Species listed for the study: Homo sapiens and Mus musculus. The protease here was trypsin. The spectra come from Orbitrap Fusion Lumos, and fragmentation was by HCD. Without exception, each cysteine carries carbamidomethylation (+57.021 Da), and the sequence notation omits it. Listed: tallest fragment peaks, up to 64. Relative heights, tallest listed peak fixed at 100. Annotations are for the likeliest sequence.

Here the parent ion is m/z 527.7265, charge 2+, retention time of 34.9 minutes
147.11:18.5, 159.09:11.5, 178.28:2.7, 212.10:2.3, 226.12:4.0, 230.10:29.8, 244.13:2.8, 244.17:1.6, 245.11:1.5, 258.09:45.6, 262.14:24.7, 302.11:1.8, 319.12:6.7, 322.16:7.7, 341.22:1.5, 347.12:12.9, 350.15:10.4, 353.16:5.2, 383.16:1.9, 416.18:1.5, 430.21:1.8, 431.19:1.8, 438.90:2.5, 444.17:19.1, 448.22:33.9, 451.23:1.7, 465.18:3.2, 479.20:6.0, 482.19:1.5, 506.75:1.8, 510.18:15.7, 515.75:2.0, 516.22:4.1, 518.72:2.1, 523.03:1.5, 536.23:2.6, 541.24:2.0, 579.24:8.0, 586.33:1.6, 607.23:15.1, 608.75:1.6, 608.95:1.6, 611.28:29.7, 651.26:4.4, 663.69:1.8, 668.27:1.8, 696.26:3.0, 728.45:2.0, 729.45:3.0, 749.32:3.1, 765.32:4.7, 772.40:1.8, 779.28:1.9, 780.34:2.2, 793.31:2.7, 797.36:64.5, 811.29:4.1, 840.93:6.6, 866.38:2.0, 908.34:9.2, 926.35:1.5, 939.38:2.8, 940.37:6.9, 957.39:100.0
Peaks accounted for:
147.11	y1
262.14	y2
448.22	y3
611.28	y4
797.36	y5
957.39	y6
479.20	y6 2+
258.09	b2
444.17	b3
607.23	b4
793.31	b5
908.34	b6
244.13	y2-H2O
245.11	y2-NH3
430.21	y3-H2O
431.19	y3-NH3
780.34	y5-NH3
939.38	y6-H2O
940.37	y6-NH3
230.10	a2
416.18	a3
579.24	a4
765.32	a5
518.72	p-H2O 2+
302.11	int WD
319.12	int CW-CO
322.16	int WY-CO
347.12	int CW
350.15	int WY
465.18	int YWD
510.18	int CWY
536.23	int WYW
651.26	int WYWD
696.26	int CWYW
159.09	immonium W
Peptide: PCWYWDK, 0.99
Monoisotopic mass: 1053.4378 Da
Precursor error: +0.6 ppm
Explained intensity: 88%
Bonds covered: 6 of 6
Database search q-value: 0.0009
Observed mass: 1053.438 Da
Stretches of unproven order: none